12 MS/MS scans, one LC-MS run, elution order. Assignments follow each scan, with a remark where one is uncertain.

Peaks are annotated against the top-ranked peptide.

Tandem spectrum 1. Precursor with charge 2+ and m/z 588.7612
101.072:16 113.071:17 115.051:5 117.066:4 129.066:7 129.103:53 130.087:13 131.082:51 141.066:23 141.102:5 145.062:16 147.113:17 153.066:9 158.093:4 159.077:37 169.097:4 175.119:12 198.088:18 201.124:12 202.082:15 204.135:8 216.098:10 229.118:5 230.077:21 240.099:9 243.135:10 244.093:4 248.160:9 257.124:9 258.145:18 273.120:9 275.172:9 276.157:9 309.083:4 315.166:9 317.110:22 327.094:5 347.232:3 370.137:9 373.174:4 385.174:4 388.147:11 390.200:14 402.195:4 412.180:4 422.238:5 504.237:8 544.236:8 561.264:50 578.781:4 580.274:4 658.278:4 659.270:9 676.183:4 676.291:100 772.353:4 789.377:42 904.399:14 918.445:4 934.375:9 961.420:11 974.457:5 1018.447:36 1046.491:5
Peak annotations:
115.05	internal GG
117.07	internal SG-CO
129.10	y1-H2O
130.09	y1-NH3
131.08	a2
141.07	b2-H2O
145.06	internal SG
147.11	y1
159.08	b2
198.09	b3-H2O
201.12	internal DL-CO
202.08	internal SGG
216.10	b3
229.12	internal DL
230.08	internal GGD
244.09	internal NE
258.15	y2-H2O
273.12	b4
276.16	y2
317.11	internal SGGD
370.14	b5-H2O
373.17	y3-NH3
388.15	b5
390.20	y3
504.24	y4
544.24	y5-NH3
561.26	y5
658.28	y6-H2O
659.27	y6-NH3
676.29	y6
772.35	y7-NH3
789.38	y7
904.40	y8
961.42	y9
1018.45	y10
Best hit: ASGGDLN(+0.98)GNNEK (99%)
Calculated monoisotopic mass: 1175.5055 Da
Species: Chlorella vulgaris
Neutral mass: 1175.508 Da

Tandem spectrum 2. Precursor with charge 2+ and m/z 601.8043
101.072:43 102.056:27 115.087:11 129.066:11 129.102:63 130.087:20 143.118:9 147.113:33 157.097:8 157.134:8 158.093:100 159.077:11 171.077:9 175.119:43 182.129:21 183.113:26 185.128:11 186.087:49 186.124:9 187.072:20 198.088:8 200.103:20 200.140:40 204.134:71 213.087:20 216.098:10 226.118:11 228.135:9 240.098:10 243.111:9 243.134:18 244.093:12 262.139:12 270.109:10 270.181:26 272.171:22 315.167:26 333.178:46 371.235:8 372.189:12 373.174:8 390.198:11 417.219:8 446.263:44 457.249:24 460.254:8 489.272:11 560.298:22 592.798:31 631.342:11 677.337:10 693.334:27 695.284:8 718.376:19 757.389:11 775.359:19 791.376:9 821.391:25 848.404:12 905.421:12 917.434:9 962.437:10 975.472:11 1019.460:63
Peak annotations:
101.07	a1
102.06	imm. E
129.10	y1-H2O
130.09	y1-NH3
147.11	y1
200.14	a2
228.14	b2
262.14	y2
372.19	y3-H2O
373.17	y3-NH3
390.20	y3
489.27	y4
560.30	y5
592.80	precursor-H2O++
631.34	y6
718.38	y7
975.47	y9
Best hit: QVEQSAAVQDK (99%)
Calculated monoisotopic mass: 1201.5939 Da
Species: Chlorella vulgaris
Neutral mass: 1201.594 Da

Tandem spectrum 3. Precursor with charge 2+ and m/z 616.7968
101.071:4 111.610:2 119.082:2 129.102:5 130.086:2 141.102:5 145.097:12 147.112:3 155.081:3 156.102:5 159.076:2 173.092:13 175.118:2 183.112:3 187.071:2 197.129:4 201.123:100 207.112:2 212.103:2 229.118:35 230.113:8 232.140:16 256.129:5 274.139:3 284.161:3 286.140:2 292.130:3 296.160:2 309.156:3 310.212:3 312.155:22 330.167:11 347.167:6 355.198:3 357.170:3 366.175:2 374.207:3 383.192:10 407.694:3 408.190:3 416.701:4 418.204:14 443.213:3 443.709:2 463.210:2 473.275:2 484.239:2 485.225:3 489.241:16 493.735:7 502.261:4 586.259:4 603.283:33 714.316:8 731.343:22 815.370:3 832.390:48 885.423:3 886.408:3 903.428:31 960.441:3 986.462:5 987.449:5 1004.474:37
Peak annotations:
101.07	imm. Q
145.10	internal TA-CO
155.08	internal TA-H2O
173.09	internal TA
175.12	y1
201.12	a2
212.10	internal TQ-H2O
229.12	b2
230.11	internal TQ
256.13	internal TAT-H2O
274.14	internal TAT
312.16	b3-H2O
330.17	b3
347.17	y2
357.17	y6-H2O++
366.18	y6++
383.19	b4-H2O
407.69	y7-H2O++
408.19	y7-NH3++
416.70	y7++
418.20	y3
443.21	y8-H2O++
443.71	y8-NH3++
484.24	b5-H2O
489.24	y4
493.74	y9-H2O++
586.26	y5-NH3
603.28	y5
714.32	y6-NH3
731.34	y6
815.37	y7-NH3
832.39	y7
885.42	y8-H2O
886.41	y8-NH3
903.43	y8
986.46	y9-H2O
987.45	y9-NH3
1004.47	y9
Best hit: DITATQNAAD(+57.02)R (65%)
Neutral mass: 1231.579 Da

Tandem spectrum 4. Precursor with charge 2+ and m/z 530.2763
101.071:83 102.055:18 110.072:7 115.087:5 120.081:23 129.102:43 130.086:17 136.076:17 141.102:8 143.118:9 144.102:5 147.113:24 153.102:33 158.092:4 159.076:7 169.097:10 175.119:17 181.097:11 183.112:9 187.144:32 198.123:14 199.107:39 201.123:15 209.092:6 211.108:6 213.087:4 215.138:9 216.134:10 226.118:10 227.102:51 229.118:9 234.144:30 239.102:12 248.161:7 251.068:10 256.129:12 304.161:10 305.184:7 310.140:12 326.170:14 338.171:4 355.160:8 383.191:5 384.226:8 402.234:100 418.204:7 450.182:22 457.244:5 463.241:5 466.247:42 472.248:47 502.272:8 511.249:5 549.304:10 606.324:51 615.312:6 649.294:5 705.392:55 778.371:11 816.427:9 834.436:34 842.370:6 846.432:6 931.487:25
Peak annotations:
101.07	a1
102.06	imm. E
120.08	imm. F
129.10	y1-H2O
130.09	y1-NH3
141.10	internal PA-CO
147.11	y1
159.08	internal AS
169.10	internal PA
198.12	a2
199.11	internal PE-CO
201.12	internal EV-CO
209.09	internal PE-H2O
211.11	internal EV-H2O
216.13	y2-H2O
226.12	b2
227.10	internal PE
229.12	internal EV
234.14	y2
256.13	internal PAS
305.18	y3
326.17	internal PEV
355.16	b3
383.19	internal PEVG
384.23	y4-H2O
402.23	y4
457.24	y9-H2O++
466.25	y9++
511.25	b5
549.30	y5
606.32	y6
705.39	y7
816.43	y8-H2O
834.44	y8
931.49	y9
Best hit: (+57.02)-APEVGFPASK (90%)
Calculated monoisotopic mass: 1058.5397 Da
Species: Chlorella vulgaris
Neutral mass: 1058.538 Da

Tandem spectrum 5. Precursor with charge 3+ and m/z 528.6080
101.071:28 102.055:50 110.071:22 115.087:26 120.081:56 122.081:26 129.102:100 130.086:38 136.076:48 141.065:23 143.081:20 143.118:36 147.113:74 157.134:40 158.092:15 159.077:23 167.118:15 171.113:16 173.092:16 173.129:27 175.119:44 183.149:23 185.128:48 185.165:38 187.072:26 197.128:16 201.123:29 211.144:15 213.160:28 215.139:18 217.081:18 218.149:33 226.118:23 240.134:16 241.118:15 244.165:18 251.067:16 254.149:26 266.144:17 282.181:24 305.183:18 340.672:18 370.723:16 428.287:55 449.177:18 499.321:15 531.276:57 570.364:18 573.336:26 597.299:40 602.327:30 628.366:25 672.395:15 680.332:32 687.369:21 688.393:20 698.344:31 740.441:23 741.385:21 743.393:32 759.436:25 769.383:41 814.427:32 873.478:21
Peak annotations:
102.06	imm. E
129.10	y1-H2O
130.09	y1-NH3
147.11	y1
175.12	b3-H2O++
201.12	y2-NH3
218.15	y2
282.18	internal APL
340.67	b6-H2O++
428.29	y4
499.32	y5
597.30	b5
628.37	y6
680.33	b6-H2O
698.34	b6
741.39	a7
743.39	y7
769.38	b7
814.43	y8
Best hit: RPLDDTAADEAPLAK picked at isotope +1 (99%)
Calculated monoisotopic mass: 1581.7999 Da
Species: Chlorella vulgaris
Neutral mass: 1582.802 Da (M+1 peak)

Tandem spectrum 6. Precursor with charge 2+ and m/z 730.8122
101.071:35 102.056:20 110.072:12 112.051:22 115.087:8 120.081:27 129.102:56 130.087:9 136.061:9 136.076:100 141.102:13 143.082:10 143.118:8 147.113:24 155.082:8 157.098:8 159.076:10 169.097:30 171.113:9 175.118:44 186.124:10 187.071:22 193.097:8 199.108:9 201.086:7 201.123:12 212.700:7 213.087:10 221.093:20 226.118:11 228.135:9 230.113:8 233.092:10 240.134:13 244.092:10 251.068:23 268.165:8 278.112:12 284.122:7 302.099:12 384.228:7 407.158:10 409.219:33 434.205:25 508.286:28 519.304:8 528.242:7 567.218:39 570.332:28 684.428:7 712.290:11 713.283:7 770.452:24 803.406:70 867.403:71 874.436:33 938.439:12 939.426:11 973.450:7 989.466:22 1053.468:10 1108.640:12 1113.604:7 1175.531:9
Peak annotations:
102.06	imm. E
120.08	imm. F
136.08	imm. Y
175.12	y1
193.10	a2
221.09	b2
244.09	internal GGE
278.11	b3
284.12	internal DAP
302.10	internal GED
407.16	b4
409.22	y3
434.21	y7++
508.29	y4
803.41	y7-CH4SO
867.40	y7
874.44	y8-CH4SO
938.44	y8
989.47	y9-CH4SO
1053.47	y9
1175.53	y11-CH4SO
Best hit: YGGEDAPM(+15.99)DVSFR picked at isotope +1 (98%)
Calculated monoisotopic mass: 1458.6085 Da
Species: Chlorella vulgaris
Neutral mass: 1459.610 Da (M+1 peak)

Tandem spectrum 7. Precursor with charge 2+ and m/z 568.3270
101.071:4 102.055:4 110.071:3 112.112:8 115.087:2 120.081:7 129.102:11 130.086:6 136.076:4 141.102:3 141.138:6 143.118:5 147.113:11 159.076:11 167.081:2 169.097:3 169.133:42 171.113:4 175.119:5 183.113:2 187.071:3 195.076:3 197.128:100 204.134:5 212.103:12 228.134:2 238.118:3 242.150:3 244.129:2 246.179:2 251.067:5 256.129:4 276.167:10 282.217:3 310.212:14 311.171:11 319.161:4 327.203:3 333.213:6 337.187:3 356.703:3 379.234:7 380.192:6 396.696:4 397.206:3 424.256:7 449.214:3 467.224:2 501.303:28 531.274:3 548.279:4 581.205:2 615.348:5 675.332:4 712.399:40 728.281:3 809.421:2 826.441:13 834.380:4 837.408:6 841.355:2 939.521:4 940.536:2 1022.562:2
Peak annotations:
112.11	a1
129.10	y1-H2O
130.09	y1-NH3
141.10	internal PA-CO
143.12	internal GL-CO
147.11	y1
159.08	internal AS
169.10	internal PA
169.13	a2
171.11	internal GL
197.13	b2
212.10	internal NP
228.13	internal LN
238.12	internal PAS-H2O
242.15	y5-H2O++
246.18	y2
256.13	internal PAS
282.22	a3
310.21	b3
333.21	y3
356.70	y7++
380.19	internal PNPA
424.26	b4
467.22	internal PNPAS
501.30	y5
615.35	y6
712.40	y7
809.42	y8-NH3
826.44	y8
939.52	y9
Best hit: (+26.02)-IGLNPNPASVK (75%)
Neutral mass: 1134.639 Da

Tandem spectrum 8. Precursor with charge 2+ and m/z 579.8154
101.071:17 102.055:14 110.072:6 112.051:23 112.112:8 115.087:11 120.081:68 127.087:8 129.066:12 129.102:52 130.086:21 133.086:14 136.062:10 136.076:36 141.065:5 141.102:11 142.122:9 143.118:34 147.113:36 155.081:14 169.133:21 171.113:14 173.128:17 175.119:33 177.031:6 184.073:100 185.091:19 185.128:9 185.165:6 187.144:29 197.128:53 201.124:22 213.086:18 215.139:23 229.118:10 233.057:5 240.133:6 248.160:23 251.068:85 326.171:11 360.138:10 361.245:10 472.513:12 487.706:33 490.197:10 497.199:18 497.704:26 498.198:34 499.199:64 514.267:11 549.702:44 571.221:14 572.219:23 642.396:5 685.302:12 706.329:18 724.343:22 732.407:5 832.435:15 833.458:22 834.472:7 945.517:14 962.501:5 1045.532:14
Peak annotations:
102.06	imm. E
112.11	a1
129.10	y1-H2O
130.09	y1-NH3
147.11	y1
169.13	a2
197.13	b2
248.16	y2
326.17	b3
361.25	y3
685.30	b6
732.41	y6
833.46	y7
962.50	y8
Best hit: (+26.02)-LGETEELLTK (70%)
Neutral mass: 1157.616 Da

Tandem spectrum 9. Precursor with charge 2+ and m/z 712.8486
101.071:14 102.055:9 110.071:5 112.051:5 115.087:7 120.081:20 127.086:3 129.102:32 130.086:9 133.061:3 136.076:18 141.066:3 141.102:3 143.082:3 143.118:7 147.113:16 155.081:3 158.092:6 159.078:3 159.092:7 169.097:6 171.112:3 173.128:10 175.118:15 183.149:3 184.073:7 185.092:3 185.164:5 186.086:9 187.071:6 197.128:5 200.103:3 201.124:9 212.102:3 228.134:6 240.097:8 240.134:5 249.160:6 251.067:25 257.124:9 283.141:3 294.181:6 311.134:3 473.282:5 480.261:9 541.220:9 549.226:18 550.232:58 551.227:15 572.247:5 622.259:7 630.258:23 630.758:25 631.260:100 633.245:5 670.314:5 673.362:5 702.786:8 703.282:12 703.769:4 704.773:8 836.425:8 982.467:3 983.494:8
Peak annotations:
101.07	a1
102.06	imm. E
120.08	imm. F
129.10	y1-H2O
130.09	y1-NH3
147.11	y1
158.09	a2
159.09	imm. W
186.09	b2
200.10	internal GAA
240.10	b3-NH3
257.12	b3
294.18	y2
311.13	b4-NH3
480.26	y3
572.25	b6-NH3
836.43	y7
983.49	y8
Best hit: QGAANFGEAVWFK (99%)
Calculated monoisotopic mass: 1423.6884 Da
Species: Chlorella vulgaris
Neutral mass: 1423.683 Da
Peptide ends: one end was not made by the enzyme

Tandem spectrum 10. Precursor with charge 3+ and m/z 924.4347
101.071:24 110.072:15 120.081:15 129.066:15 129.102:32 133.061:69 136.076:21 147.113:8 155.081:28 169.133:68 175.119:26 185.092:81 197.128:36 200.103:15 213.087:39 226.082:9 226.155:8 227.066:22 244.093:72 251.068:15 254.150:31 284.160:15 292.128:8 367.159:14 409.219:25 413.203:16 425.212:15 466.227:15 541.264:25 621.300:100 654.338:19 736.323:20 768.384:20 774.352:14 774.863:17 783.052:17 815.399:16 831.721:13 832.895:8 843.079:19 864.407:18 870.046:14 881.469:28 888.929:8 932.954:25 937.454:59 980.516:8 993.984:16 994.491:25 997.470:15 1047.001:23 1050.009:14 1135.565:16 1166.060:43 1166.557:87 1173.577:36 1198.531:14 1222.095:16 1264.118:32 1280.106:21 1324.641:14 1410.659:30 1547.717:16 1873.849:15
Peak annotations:
101.07	imm. Q
110.07	imm. H
136.08	imm. Y
175.12	y1
226.08	b2-H2O
227.07	b2-NH3
244.09	b2
284.16	internal PVS
413.20	internal PVSE
425.21	y3
541.26	internal PVSEQ
768.38	y6
843.08	y22+++
881.47	y7
888.93	y15++
937.45	y16++
993.98	y17++
994.49	b9
1166.06	y20++
1166.56	y20++ isotope
1173.58	b21++
1264.12	y22++
1410.66	y12
1547.72	y13
Best hit: DQPVSEQLPTQHGDEEVLTLESYR picked at isotope +1 (70%); or DQPVSEQ(+0.98)LPTQHGDEEVLTLESYR (20%)
Either deamidation, or the instrument picked a heavier isotope.
Species: Chlorella vulgaris
Neutral mass: 2770.282 Da (M+1 peak)

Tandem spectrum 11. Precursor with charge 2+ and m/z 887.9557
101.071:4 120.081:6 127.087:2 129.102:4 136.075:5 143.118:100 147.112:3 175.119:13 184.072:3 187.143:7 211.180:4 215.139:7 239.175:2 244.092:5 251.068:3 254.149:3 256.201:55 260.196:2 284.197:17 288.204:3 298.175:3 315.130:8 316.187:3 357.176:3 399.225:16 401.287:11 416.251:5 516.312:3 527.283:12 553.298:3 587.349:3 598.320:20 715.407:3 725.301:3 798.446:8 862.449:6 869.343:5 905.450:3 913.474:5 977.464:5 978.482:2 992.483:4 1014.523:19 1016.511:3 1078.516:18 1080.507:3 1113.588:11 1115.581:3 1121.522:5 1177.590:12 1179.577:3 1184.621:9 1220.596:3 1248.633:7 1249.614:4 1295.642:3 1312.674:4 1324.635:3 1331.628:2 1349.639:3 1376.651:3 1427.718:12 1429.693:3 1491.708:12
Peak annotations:
101.07	imm. Q
143.12	a1
175.12	y1
244.09	internal DQ
256.20	a2
284.20	b2
288.20	y2
315.13	internal DQA
357.18	internal LDQ
399.23	b3
401.29	y3
516.31	y4
527.28	b4
587.35	y5
598.32	b5
715.41	y6
798.45	b7
862.45	y7
913.47	b8
977.46	y8
1014.52	y9-CH4SO
1078.52	y9
1113.59	y10-CH4SO
1177.59	y10
1184.62	y11-CH4SO
1248.63	y11
1427.72	y13-CH4SO
1491.71	y13
Best hit: (+57.02)-ILDQAVTDM(+15.99)QADLIR (75%)
Neutral mass: 1773.897 Da

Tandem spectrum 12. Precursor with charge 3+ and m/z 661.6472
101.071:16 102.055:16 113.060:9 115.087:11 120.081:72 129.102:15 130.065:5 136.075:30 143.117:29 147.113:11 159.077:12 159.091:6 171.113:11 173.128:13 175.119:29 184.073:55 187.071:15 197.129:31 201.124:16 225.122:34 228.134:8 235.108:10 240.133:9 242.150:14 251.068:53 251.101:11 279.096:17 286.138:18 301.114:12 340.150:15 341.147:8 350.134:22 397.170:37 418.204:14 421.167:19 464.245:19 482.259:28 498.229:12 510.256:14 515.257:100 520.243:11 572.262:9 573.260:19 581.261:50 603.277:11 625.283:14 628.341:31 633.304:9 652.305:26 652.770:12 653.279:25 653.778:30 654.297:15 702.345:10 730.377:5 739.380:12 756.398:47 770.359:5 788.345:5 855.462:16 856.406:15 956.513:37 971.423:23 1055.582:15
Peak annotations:
101.07	imm. Q
120.08	imm. F
159.08	a2
175.12	y1
187.07	b2
286.14	b3
418.20	y3
633.30	y12-H2O++
652.31	y5
770.36	b8
856.41	y7
971.42	y8
Best hit: DAVNDALAAGIDGFSFQDR picked at isotope +1 (90%)
Calculated monoisotopic mass: 1980.9177 Da
Species: Chlorella vulgaris
Neutral mass: 1981.920 Da (M+1 peak)

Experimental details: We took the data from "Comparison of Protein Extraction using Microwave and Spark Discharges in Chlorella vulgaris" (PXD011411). Organism: Chlorella vulgaris. Protease used: trypsin. Acquired on Q Exactive with HCD.